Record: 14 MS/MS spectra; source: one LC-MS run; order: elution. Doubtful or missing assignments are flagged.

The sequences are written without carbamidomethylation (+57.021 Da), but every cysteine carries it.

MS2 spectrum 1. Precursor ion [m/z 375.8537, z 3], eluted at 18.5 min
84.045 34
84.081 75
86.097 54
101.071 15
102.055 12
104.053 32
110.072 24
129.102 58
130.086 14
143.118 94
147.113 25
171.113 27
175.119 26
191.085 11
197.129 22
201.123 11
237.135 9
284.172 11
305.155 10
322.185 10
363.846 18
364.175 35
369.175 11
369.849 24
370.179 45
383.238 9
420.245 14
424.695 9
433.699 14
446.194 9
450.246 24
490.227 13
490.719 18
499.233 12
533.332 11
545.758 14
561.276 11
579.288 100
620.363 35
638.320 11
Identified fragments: -
Sequences that fit: not identified

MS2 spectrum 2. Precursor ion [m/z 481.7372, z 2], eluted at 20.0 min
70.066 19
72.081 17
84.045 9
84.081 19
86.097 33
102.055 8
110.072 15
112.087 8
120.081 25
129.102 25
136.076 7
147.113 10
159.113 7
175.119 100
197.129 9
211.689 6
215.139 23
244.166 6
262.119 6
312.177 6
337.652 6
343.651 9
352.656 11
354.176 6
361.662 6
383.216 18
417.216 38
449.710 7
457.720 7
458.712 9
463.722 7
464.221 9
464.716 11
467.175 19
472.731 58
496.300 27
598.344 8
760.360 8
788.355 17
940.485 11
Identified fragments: 84.045: imm(E-H2O) | 86.097: imm(L/I) | 102.055: a1 | 110.072: imm(H) | 112.087: imm(R-NH3) | 175.119: y1 | 215.139: a2 | 312.177: y2 | 383.216: y3 | 417.216: y7^2+ | 467.175: b4 | 472.731: precursor-H2O^2+ | 496.300: y4 | 760.360: a7 | 788.355: b7
Sequences that fit: {"ELSDIAHR with a sodium ion in place of a proton (+21.982 Da) (unlocalised)": "good"}

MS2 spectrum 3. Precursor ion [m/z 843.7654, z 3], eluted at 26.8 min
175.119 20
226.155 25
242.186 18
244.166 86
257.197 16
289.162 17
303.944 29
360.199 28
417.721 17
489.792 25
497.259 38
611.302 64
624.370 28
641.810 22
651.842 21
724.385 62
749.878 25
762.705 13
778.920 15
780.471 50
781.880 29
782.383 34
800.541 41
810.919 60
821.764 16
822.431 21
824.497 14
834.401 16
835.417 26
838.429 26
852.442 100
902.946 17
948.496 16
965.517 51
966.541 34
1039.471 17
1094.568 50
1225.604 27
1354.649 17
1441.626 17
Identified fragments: 175.119: y1 | 782.383: b13^2+ | 835.417: y6-NH3 | 852.442: y6 | 948.496: y7-NH3 | 965.517: y7 | 1094.568: y8
Sequences that fit: {"VQRYLEEKGTTEEICQIYLR as its M+1 isotope": "tentative"}

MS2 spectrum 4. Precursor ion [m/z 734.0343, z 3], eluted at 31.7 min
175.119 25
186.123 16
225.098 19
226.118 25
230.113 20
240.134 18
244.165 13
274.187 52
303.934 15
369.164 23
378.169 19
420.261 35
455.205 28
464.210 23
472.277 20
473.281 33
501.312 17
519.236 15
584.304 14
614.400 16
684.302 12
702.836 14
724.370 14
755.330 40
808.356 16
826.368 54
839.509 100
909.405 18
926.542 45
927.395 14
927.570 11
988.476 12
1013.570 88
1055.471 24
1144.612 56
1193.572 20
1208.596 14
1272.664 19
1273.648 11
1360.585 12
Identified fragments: 225.098: b2 | 226.118: internal PQ | 230.113: internal TQ | 244.165: y2 | 369.164: b8-H2O^2+ | 378.169: b8^2+ | 420.261: y7^2+ | 455.205: b10-H2O^2+ | 464.210: b10^2+ | 501.312: y4 | 519.236: b11-H2O^2+ | 614.400: y5 | 755.330: b8 | 808.356: b9-H2O | 826.368: b9 | 839.509: y7 | 909.405: b10-H2O | 926.542: y8 | 1013.570: y9 | 1055.471: b11 | 1144.612: y10 | 1272.664: y11 | 1360.585: b14
Sequences that fit: {"HSGSLDSAATQMSSPQLTRPK as its M+1 isotope": "firm"}

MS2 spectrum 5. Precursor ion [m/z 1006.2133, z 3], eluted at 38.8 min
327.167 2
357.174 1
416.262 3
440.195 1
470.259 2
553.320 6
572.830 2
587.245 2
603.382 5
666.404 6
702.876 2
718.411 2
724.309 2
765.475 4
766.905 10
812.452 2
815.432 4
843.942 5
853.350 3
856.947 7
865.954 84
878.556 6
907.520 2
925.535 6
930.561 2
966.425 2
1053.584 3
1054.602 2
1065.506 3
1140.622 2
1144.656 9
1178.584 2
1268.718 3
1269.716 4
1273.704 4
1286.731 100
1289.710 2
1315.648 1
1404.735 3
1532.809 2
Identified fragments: 815.432: y16^2+ | 843.942: y17^2+ | 1140.622: b21^2+
Sequences that fit: {"IQIKLLFDETQGKPAVAVVDNGRGMTSK as its M+1 isotope": "tentative", "LERTSVEVLDVQHNQITELPPNLLMK": "speculative", "IQIKLLFDETQGKPAVAVVDN[Deamidated]GRGMTSK": "speculative"}

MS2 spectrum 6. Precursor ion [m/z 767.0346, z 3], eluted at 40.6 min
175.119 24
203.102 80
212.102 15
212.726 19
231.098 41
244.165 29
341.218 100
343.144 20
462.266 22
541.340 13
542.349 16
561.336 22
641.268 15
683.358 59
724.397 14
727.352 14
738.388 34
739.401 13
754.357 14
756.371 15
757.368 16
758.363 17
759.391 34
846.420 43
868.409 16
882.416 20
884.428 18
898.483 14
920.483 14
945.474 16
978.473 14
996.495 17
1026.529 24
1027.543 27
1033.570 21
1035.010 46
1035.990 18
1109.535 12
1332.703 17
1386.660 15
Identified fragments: 203.102: a2 | 212.102: internal NP | 231.098: b2 | 244.165: y2 | 341.218: y3 | 343.144: internal PMN | 683.358: y6 | 727.352: b14^2+ | 846.420: b9 | 868.409: y15-NH3^2+ | 945.474: y8 | 1035.010: y19^2+
Sequences that fit: {"TEGGTTVTVKDDQVYPMNPPK and a sodium ion in place of a proton (+21.982 Da), position not fixed by the fragments": "tentative"}

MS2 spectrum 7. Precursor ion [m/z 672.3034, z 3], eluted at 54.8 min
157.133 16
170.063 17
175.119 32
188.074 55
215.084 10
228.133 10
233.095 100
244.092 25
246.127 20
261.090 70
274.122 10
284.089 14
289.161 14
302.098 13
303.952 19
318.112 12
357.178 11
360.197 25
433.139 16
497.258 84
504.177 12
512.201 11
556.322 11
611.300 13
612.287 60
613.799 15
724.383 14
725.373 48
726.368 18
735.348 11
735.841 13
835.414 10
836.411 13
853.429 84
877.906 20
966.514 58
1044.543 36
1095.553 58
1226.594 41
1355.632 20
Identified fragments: 175.119: y1 | 228.133: internal LN | 233.095: a2 | 244.092: internal NE | 261.090: b2 | 284.089: internal EGD-H2O | 289.161: y2 | 302.098: internal EGD | 318.112: b3 | 357.178: internal LNE | 360.197: y3 | 433.139: b4 | 497.258: y4 | 504.177: internal NEME | 612.287: y5 | 613.799: y10^2+ | 725.373: y6 | 735.348: y12^2+ | 836.411: y7-NH3 | 853.429: y7 | 877.906: y15^2+ | 966.514: y8 | 1095.553: y9 | 1226.594: y10 | 1355.632: y11
Sequences that fit: {"MEGDLNEMEIQLN[Deamidated]HANR": "fair", "MEGDLNEMEIQ[Deamidated]LNHANR": "speculative"}

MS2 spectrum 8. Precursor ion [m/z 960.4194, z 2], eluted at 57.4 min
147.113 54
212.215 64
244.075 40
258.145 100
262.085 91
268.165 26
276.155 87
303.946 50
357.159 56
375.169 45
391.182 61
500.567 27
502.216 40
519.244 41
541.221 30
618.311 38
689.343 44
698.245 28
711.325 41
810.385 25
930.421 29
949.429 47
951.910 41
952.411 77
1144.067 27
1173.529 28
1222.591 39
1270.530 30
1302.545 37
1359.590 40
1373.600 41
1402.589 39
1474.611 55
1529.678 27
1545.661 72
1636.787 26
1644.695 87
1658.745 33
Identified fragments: 147.113: y1 | 244.075: b2-H2O | 258.145: y2-H2O | 262.085: b2 | 276.155: y2 | 357.159: b3-H2O | 375.169: b3 | 391.182: y3 | 502.216: y4-NH3 | 519.244: y4 | 618.311: y5 | 689.343: y6 | 698.245: b6 | 951.910: precursor-NH3^2+ | 952.411: precursor-NH3^2+ M+1 | 1222.591: y11 | 1302.545: b12 | 1359.590: y12 | 1474.611: y13 | 1529.678: b14 | 1545.661: y14 | 1644.695: b15 | 1658.745: y15
Sequences that fit: {"CTLADDAAYEVAVQDEK, carrying a sodium ion in place of a proton (+21.982 Da) at an undetermined site": "good"}

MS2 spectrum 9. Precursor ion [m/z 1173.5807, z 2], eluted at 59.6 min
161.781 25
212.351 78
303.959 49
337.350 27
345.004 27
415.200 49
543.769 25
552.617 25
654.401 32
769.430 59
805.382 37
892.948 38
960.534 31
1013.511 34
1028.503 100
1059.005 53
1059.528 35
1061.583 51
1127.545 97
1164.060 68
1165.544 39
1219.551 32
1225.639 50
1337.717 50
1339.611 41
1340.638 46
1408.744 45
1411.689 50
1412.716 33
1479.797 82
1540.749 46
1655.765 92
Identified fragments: 415.200: b3 | 654.401: y5 | 769.430: y6 | 805.382: b6 | 1013.511: y8 | 1059.005: y17^2+ | 1164.060: precursor-H2O^2+ | 1219.551: b10 | 1225.639: y10 | 1411.689: y12 | 1540.749: y13 | 1655.765: y14
Sequences that fit: {"IDWFKDEADVLEDDRTHIK as its M+1 isotope": "firm"}

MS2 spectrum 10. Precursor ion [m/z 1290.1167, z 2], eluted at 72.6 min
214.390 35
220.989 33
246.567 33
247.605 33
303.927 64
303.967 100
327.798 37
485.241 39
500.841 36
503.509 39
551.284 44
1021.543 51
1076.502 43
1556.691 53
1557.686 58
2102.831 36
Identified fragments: 551.284: y4 | 1021.543: y8 | 1557.686: b14
Sequences that fit: {"RIEGGSSNVFSM[Oxidation]FEQTQIQEFK as its M+1 isotope": "tentative"}

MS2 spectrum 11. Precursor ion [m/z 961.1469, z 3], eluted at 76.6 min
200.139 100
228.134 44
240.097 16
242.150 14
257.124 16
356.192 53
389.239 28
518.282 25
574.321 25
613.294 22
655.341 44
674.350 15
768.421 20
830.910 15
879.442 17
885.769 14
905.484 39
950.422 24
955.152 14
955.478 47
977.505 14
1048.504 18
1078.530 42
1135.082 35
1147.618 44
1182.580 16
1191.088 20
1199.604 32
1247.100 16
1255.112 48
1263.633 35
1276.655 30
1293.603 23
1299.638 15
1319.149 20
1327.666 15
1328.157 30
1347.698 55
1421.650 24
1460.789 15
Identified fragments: 200.139: a2 | 228.134: b2 | 242.150: internal LQ | 257.124: internal QQ | 356.192: b3 | 389.239: y3 | 518.282: y4 | 574.321: y10^2+ | 613.294: b5 | 655.341: y5 | 674.350: y12^2+ | 768.421: y6 | 905.484: y7 | 950.422: b8 | 955.152: precursor-H2O^3+ | 955.478: precursor-NH3^3+ | 1048.504: b19-H2O^2+ | 1078.530: y19^2+ | 1135.082: y20^2+ | 1147.618: y10 | 1182.580: b21^2+ | 1191.088: y21-NH3^2+ | 1199.604: y21^2+ | 1247.100: b22^2+ | 1255.112: y22-NH3^2+ | 1263.633: y22^2+ | 1276.655: y11 | 1293.603: b11 | 1319.149: y23-NH3^2+ | 1327.666: y23^2+ | 1328.157: y23^2+ M+1 | 1347.698: y12 | 1421.650: b12 | 1460.789: y13
Sequences that fit: {"NLQQEISDLTEQIAEGGKHIHELEK, carrying a sodium ion in place of a proton (+21.982 Da) at an undetermined site": "good"}

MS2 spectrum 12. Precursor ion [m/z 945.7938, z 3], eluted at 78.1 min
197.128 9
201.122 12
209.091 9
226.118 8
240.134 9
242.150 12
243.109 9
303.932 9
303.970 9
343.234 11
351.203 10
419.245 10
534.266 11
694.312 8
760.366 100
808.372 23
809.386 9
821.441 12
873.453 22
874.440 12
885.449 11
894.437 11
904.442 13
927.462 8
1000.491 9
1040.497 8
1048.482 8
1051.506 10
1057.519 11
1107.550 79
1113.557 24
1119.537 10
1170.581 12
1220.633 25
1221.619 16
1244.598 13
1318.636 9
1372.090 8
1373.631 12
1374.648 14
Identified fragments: 201.122: b2 | 242.150: internal LQ | 243.109: internal NQ | 419.245: y3 | 534.266: y4 | 760.366: y6 | 808.372: b14^2+ | 873.453: y7 | 885.449: b8 | 927.462: y8-NH3 | 1107.550: y9 | 1113.557: b10 | 1220.633: y10 | 1244.598: b11 | 1373.631: b12
Sequences that fit: {"VTDN[Deamidated]GLQRVEMENQIYAIPEDIMR": "fair", "VTDNGLQ[Deamidated]RVEMENQIYAIPEDIMR": "speculative"}

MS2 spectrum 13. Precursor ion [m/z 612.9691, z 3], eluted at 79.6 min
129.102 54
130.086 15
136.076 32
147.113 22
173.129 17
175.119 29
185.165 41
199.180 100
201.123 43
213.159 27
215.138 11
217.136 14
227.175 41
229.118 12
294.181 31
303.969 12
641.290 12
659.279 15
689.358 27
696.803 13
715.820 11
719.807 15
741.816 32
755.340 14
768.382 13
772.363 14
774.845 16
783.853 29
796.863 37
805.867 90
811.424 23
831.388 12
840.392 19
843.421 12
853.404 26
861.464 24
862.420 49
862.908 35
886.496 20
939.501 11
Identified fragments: 129.102: y1-H2O | 130.086: y1-NH3 | 136.076: imm(Y) | 147.113: y1 | 173.129: internal TV-CO | 199.180: a2 | 201.123: internal TV | 215.138: internal LT | 227.175: b2 | 294.181: y2 | 696.803: y12-H2O^2+ | 755.340: y13^2+ | 796.863: y14-H2O^2+ | 805.867: y14^2+ | 843.421: y7 | 853.404: y15-H2O^2+
Sequences that fit: {"ILTVEGLTEGSLYEFK + a calcium ion in place of two protons (+37.947 Da) (site open)": "tentative"}

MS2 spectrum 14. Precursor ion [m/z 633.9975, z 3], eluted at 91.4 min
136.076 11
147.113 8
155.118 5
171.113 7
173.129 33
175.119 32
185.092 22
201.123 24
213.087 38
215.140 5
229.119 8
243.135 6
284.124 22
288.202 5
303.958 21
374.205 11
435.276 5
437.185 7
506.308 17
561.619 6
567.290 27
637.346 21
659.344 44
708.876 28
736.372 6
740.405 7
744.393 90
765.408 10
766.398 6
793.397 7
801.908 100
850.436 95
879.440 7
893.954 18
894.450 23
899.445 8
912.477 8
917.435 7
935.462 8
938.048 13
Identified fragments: -
Sequences that fit: unidentified

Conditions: The biological source of the sample is Mus musculus. Tissue proteins run briefly into an SDS-PAGE gel, single band excised, trypsin digested; label-free shotgun LC-MS/MS on a Q Exactive HF; Mascot search against mouse SwissProt. Proteins were proteolysed with trypsin. Acquired on Q Exactive HF with HCD.